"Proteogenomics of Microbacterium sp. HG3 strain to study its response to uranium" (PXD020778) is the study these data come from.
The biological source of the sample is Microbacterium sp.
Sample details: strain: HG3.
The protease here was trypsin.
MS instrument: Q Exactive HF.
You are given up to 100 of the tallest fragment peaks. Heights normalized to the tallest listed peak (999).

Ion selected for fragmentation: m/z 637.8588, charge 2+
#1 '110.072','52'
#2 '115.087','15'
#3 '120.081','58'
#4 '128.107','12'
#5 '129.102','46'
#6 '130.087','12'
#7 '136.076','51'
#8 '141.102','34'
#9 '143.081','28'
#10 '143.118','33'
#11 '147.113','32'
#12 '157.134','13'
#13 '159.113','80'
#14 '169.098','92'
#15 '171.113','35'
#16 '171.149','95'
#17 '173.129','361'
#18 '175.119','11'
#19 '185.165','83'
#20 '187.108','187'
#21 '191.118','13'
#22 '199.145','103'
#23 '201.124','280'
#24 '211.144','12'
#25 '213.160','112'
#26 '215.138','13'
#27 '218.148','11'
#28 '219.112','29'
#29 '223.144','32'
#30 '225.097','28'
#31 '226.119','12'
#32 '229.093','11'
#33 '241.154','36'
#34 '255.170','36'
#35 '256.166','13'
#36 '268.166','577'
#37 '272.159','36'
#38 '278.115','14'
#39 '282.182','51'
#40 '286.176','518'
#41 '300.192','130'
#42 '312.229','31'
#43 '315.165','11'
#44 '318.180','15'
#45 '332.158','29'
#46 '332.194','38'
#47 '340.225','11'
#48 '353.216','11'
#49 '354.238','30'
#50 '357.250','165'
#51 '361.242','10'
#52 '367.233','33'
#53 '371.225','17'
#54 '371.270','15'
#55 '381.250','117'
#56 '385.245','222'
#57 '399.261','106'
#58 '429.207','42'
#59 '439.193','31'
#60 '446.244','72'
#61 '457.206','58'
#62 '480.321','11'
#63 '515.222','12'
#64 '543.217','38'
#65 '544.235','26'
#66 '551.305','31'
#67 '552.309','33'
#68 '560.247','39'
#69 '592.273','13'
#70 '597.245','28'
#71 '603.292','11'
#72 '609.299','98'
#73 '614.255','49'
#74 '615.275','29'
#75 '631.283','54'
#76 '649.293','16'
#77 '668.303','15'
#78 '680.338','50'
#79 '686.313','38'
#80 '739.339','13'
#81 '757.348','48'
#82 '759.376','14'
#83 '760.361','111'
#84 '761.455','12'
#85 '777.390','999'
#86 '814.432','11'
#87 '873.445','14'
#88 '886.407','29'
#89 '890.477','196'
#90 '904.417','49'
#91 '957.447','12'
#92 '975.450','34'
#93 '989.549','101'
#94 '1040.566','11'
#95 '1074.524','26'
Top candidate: VSVVIPAYNNAK (very strong, 99%)
Mods: none; Molecular formula: C58H95N15O17; Theoretical neutral mass: 1273.7030 Da; Precursor error: +0.0 ppm; Explained intensity: 72%
Fragment ions: y7 (777.39), b3-H2O (268.17), b3 (286.18), y2-NH3 (201.12), b4 (385.25), y8 (890.48), b2 (187.11), a4 (357.25), internal VIPA (381.25), internal VI (213.16), y7-NH3 (760.36), internal SVVI (399.26), internal VV (199.15), y9 (989.55), y5 (609.30), internal VV-CO (171.15), b2-H2O (169.10), internal VI-CO (185.17), a2 (159.11), internal PAYNNA (631.28), imm Y (136.08), internal IPA (282.18), y6 (680.34), y1-H2O (129.10), y4-NH3 (429.21), internal PAYNN (560.25), y3 (332.19), b4-H2O (367.23), y1 (147.11), internal VVI (312.23), y6-NH3^2 (332.16), y8-NH3 (873.45), internal YN (278.12), y5-NH3 (592.27), internal IP (211.14), y1-NH3 (130.09), y3-NH3 (315.17), y2 (218.15), internal NN (229.09), b5-H2O (480.32)
Likely co-fragmented peptide: SIVAFAAASHTEA, 2+, precursor 637.82. Ions: b3 (300.19), y4 (457.21), y5 (544.24), y6 (615.28), y7 (686.31), y8 (757.35), y9 (904.42), y10 (975.45), y11 (1074.52)